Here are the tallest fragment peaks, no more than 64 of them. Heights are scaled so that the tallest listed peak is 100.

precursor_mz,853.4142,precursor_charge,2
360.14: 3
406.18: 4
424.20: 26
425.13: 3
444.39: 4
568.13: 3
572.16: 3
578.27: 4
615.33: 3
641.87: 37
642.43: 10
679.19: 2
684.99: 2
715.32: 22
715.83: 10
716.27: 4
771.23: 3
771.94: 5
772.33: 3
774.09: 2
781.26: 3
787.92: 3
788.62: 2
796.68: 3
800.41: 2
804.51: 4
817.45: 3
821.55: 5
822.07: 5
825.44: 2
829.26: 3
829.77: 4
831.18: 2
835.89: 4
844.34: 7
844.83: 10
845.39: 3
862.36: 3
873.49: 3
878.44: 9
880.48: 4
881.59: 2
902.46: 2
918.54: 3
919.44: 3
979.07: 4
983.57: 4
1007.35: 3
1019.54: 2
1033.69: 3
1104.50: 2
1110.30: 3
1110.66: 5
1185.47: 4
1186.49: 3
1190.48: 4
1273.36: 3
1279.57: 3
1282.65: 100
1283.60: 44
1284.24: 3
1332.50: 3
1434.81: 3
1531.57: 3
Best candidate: LYM(ox)PPWNEEELIR (0.98)
PTMs: oxidation on M3 | Elemental formula: C78H116N18O23S | Calculated mass: 1704.8181 Da | Precursor mass error: -2.5 ppm | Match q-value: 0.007
Fragment assignments:
- b3-18, 406.18
- b3, 424.20
- b3+i, 425.13
- y10(2+), 641.87
- y11(2+), 715.32
- b6, 804.51
- y7, 902.46
- b7, 918.54
- y9, 1185.47
- y9+i, 1186.49
- y10, 1282.65
- y10+i, 1283.60

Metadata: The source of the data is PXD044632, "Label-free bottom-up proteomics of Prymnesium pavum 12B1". The sample derives from Prymnesium parvum. Digest: trypsin. Fragmentation: CID; instrument: Orbitrap Fusion. Fragments were measured at unit resolution, so match them within 0.5 m/z.